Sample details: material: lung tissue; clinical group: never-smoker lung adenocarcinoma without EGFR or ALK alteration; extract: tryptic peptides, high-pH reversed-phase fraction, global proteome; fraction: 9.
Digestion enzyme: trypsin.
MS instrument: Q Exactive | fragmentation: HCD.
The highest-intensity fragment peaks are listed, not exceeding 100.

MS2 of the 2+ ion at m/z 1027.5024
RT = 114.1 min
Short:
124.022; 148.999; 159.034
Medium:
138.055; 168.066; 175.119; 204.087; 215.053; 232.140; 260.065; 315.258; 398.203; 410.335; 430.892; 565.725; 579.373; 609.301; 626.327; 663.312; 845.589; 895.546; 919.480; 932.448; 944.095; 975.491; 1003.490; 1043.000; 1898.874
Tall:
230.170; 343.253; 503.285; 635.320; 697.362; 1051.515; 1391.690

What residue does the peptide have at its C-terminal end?
R = arginine.

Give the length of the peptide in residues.
It contains 17 residues.

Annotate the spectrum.
y1 +R (175.119), y2 +G (232.140), y6 (626.327), y7 +A (697.362), y10 +PQE (1051.515), y14 (1391.690), b1 +[TMT6plex]-L (343.253), b2 +C[Carbamidomethyl] (503.285), b3 +C[Carbamidomethyl] (663.312), b6 +PAT (932.448), b7 +A (1003.490), y6-17 (609.301), a1 (315.258), a3 (635.320), a7 (975.491), internal-TAPQ (398.203), tag ion (230.170)

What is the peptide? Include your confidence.
[TMT6plex]-LC[Carbamidomethyl]C[Carbamidomethyl]PATAPQEAPAPEGR
Confidence: 99%

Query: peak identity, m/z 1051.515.
m/z 1051.515 is labelled y10, which refers to the last 10 residues (PQEAPAPEGR), charge 1+.